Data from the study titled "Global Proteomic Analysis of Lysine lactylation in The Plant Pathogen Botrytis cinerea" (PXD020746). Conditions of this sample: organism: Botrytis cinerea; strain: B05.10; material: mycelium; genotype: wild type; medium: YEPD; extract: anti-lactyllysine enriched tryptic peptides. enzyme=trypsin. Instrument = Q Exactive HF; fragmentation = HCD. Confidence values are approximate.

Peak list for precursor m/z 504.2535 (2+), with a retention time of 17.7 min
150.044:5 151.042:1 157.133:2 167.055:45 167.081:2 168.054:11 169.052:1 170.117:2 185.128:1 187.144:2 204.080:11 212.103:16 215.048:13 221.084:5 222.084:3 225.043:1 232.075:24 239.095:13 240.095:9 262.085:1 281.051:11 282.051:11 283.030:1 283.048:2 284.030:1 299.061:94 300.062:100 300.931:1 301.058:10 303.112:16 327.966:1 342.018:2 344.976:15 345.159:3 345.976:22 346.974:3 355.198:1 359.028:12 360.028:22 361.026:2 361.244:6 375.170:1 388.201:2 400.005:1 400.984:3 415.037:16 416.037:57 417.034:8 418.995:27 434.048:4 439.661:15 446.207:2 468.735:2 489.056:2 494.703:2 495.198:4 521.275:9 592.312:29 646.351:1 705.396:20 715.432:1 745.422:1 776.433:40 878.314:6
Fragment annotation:
ion	m/z
y2	361.244
y3	521.275
y4	592.312
y5	705.396
y6	776.433
y7++	468.735
b2	232.075
b3	303.112
a2	204.080
internal C[Carbamidomethyl]AI	345.159
internal AC[Carbamidomethyl]K[hydroxyisobutyryl]	446.207
Best match: AC[Carbamidomethyl]AIAC[Carbamidomethyl]K[hydroxyisobutyryl]K
Certainty: likely, 75%
Other contenders: AC[Carbamidomethyl]AIAC[Carbamidomethyl]KK[hydroxyisobutyryl], unlikely, 15%